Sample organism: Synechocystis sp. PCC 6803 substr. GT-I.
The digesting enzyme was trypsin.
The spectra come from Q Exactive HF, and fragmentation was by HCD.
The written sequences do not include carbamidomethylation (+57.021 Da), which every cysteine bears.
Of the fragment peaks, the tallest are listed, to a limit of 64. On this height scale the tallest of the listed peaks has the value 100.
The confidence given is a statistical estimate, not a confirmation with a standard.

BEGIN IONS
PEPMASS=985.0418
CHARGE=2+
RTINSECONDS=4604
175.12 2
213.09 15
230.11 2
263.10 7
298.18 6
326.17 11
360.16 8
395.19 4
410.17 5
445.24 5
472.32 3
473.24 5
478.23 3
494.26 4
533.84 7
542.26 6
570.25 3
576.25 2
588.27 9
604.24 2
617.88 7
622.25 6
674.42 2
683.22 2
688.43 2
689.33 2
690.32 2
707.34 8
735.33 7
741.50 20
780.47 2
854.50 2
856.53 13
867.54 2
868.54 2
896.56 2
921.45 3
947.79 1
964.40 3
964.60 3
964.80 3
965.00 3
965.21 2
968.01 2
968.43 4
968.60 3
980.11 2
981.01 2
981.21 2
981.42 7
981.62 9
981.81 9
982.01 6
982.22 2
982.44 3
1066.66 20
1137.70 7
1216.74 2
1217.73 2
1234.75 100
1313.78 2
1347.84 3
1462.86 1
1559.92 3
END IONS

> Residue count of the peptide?
A total of 18 residues.

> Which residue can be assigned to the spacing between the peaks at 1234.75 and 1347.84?
The peaks are 113.09 apart, matching leucine or isoleucine (L/I) with residue mass 113.08.

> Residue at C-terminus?
Arginine, written R.

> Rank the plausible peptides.
* FDFPDIPAPIN(deam)GLVAILR 99%

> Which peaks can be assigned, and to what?
175.12 = y1, 213.09 = int PD, 263.10 = b2, 326.17 = int PDI, 360.16 = int DFP, 410.17 = b3, 472.32 = y4, 473.24 = int FPDI, 494.26 = int PDIPA, 533.84 = y10++, 604.24 = b5-H2O, 617.88 = y12++, 622.25 = b5, 674.42 = y13++, 707.34 = a6, 735.33 = b6, 741.50 = y7, 780.47 = y15++, 856.53 = y8, 1066.66 = y10, 1137.70 = y11, 1217.73 = y12-NH3, 1234.75 = y12, 1347.84 = y13, 1462.86 = y14, 1559.92 = y15

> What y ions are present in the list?
y1, y4, y7, y8, y10, y11, y12, y13, y14 and y15.